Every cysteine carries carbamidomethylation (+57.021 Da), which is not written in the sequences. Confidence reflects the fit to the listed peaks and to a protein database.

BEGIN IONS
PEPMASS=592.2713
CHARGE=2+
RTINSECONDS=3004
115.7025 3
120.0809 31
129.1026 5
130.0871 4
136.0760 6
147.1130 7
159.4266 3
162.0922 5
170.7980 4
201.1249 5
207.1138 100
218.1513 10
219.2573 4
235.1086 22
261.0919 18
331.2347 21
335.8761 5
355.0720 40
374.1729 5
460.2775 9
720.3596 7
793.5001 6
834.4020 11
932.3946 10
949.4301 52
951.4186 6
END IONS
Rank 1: SFDNEMELAK (0.99)
Modified residues: none | Chemical formula: C50H78N12O19S | Share of listed intensity explained: 77% | Protein match: Antizyme inhibitor 2 (AZIN2, Q96A70) | Protein's organism: Homo sapiens
Peak annotations: 147.11 (y1+ +K); 218.15 (y2+ +A); 331.23 (y3+ +L); 460.28 (y4+ +E); 720.36 (y6+ +EM); 834.40 (y7+ +N); 949.43 (y8+ +D); 235.11 (b2+ +SF); 129.10 (y1-H2O+); 130.09 (y1-NH3+); 201.12 (y2-NH3+); 207.11 (a2+); 261.09 (EM internal); 374.17 (MEL internal); 120.08 (Imm-F)

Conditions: Species sampled: Homo sapiens. For these spectra the fragmentation method was HCD.